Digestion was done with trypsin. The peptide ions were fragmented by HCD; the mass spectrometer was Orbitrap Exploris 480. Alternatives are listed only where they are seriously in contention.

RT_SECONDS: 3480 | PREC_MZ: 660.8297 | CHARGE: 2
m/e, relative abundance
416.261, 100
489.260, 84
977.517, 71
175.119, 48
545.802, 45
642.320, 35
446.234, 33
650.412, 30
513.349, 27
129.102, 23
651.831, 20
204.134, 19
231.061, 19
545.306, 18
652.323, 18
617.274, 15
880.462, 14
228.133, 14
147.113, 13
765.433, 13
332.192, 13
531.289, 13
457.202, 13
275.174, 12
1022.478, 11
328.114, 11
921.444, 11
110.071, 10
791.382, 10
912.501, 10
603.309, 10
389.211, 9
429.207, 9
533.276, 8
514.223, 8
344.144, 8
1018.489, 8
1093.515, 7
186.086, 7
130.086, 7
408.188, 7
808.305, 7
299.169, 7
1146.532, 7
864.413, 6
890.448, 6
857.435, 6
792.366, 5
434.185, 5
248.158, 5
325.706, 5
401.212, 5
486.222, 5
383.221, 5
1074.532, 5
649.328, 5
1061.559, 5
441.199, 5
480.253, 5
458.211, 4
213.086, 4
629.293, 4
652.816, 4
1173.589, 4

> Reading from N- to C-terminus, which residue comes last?
Arginine, symbol R.

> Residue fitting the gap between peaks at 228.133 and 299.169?
Difference 71.036, in line with alanine (A) (residue mass 71.037).

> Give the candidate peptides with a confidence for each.
  LNATGNTVDM(ox)LR	99%

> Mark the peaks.
- 175.119: y1
- 228.133: b2
- 299.169: b3
- 649.328: y5
- 651.831: parent-H2O(2+)
- 652.323: parent-NH3(2+)
- 857.435: y8-CH4SO
- 864.413: y7
- 921.444: y8
- 1022.478: y9
- 1093.515: y10
- 1146.532: b11

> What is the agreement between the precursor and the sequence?
The m/z calculates to 660.8325, so the error is -4.2 ppm.